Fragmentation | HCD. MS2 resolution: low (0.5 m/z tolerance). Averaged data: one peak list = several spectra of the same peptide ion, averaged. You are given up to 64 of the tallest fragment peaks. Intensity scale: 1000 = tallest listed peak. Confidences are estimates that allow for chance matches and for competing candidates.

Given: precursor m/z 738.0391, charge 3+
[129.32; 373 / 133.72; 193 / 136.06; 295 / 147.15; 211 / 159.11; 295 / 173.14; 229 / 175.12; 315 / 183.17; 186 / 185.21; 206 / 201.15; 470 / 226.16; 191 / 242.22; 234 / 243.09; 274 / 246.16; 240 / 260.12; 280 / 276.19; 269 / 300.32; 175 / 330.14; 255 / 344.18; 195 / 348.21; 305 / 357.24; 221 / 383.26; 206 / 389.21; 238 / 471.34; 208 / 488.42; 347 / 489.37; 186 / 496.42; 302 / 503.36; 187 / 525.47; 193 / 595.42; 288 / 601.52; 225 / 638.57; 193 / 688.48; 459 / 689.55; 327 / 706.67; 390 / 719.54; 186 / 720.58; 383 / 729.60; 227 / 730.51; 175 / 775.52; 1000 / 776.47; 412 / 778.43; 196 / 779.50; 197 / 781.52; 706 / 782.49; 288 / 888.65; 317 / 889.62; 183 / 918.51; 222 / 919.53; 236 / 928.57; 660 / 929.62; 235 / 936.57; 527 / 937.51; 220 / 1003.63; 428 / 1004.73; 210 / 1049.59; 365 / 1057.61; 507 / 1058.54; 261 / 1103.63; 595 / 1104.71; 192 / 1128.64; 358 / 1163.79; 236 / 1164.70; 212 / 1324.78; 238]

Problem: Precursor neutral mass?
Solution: The m/z less the proton mass (1.00728), all multiplied by 3, is 2211.095 Da.

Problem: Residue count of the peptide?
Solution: Peptide length = 20 residues.

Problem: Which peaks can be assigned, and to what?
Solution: y1 +K 147.15, y2 +V 246.16, y4 +NQ 488.42, y5 +I 601.52, y6 +S 688.48, y7 +S 775.52, y8 +L 888.65, y9 +D 1003.63, y10 +C(+57.02) 1163.79, b2 +TG 159.11, b4 +NA 344.18, b9 936.57, b10 +I 1049.59, b10^2 525.47, b12 +C(+57.02)D 1324.78, b13^2 +L 719.54, y3-17 357.24, y4-17 471.34, b9-18 918.51, b9-17 919.53, a8 779.50, y7 isotope 776.47, y8 isotope 889.62, b9 isotope 937.51, y9 isotope 1004.73, y10 isotope 1164.70

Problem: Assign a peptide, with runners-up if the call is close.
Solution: TGNANVHLEIC(+57.02)DLSSINQVK
P(correct): 99%

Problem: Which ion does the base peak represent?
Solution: The peak at m/z 775.52 is assigned to y7, which represents the last 7 residues (SSINQVK), charge 1+.

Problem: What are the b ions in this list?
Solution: b2, b4, b9, b10, b12 and b13.

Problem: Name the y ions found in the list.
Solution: y1, y2, y4, y5, y6, y7, y8, y9 and y10.

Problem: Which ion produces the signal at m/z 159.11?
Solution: What appears at m/z 159.11 is b2, namely the first 2 residues (TG), charge 1+.